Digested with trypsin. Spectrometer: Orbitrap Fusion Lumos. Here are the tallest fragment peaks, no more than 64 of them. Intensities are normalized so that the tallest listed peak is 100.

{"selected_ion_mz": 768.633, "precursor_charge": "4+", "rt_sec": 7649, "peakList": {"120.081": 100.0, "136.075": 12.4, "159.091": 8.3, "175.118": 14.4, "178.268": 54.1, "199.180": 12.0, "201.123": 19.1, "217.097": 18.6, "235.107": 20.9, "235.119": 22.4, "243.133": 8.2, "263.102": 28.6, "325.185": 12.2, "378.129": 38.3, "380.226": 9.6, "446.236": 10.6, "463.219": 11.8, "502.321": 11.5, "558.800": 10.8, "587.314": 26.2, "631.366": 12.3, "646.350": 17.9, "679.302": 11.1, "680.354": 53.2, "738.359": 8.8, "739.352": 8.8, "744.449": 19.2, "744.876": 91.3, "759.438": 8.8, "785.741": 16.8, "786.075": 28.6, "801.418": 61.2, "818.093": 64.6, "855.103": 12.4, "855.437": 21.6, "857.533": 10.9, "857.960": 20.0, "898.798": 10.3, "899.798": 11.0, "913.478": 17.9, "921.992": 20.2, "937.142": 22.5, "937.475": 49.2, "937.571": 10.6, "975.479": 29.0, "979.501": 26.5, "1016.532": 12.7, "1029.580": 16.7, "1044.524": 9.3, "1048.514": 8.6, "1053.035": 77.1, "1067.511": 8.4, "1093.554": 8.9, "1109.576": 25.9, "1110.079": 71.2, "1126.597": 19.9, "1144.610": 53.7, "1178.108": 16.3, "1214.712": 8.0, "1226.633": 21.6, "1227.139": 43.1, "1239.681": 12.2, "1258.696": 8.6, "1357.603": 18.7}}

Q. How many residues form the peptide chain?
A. Residues: 25.

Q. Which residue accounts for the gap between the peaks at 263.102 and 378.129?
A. The residue mass of aspartate (D) is 115.027, which matches the gap of 115.027.

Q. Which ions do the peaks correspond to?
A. 175.118 -> y1 +R, 380.226 -> y6++, 558.800 -> y9++ +LED, 587.314 -> y10++ +G, 680.354 -> y11++ +W, 744.876 -> y12++ +E, 801.418 -> y13++ +I, 857.960 -> y14++ +L, 921.992 -> y15++ +Q, 979.501 -> y16++ +D, 1053.035 -> y17++ +F, 1109.576 -> y18++ +I, 1178.108 -> y19++ +H, 785.741 -> y19+++, 1226.633 -> y20++ +P, 818.093 -> y20+++, 898.798 -> y22+++ +IE, 937.142 -> y23+++ +D, 975.479 -> y24+++ +D, 263.102 -> b2 +FD, 378.129 -> b3 +D, 1357.603 -> b11, 679.302 -> b11++, 913.478 -> y15-NH3++, 1044.524 -> y17-NH3++, 235.107 -> a2, 201.123 -> internal LS, 235.119 -> internal PH, 243.133 -> internal IE, 738.359 -> internal PHIFDQ, 120.081 -> imm(F), 159.091 -> imm(W), 786.075 -> y19+++ 13C, 937.475 -> y23+++ 13C, 1227.139 -> y20++ 13C

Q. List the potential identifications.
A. FDDIEPHIFDQLIEWGLEDRELSVR (almost certain)

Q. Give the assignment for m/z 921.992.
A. Ion y15++ is the peak at m/z 921.992: the last 15 residues (QLIEWGLEDRELSVR), charge 2+.

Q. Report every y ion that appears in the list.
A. y1, y6, y9, y10, y11, y12, y13, y14, y15, y16, y17, y18, y19, y20, y22, y23 and y24.

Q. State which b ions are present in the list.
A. b2, b3 and b11.